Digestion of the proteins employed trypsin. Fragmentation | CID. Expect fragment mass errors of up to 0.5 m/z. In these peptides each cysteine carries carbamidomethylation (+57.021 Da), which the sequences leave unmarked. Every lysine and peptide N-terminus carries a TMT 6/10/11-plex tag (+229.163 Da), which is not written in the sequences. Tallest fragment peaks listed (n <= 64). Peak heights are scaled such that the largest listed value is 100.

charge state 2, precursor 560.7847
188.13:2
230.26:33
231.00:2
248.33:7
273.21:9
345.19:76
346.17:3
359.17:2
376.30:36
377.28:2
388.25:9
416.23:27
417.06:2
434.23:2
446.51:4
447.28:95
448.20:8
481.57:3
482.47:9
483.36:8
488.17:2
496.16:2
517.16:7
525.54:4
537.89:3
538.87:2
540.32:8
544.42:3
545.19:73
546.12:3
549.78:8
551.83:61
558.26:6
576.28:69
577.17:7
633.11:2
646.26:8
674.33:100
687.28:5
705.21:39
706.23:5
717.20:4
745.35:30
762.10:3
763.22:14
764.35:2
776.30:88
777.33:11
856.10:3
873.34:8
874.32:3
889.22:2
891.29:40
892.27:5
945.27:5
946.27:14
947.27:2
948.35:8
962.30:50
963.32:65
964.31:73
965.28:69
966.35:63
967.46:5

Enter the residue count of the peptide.
Residues: 7.

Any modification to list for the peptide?
No.

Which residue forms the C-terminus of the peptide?
R, that is, arginine.

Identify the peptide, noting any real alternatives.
{"EECQLGR": "high"}

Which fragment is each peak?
{"776.30": "b4", "345.19": "y3", "551.83": "prec-H2O^2+", "946.27": "b6", "777.33": "b4 iso1", "488.17": "b2", "359.17": "b1", "947.27": "b6 iso1", "889.22": "b5"}

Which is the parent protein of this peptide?
Tetraspanin-18 (Tspan18, Q80WR1), residues 192 to 198.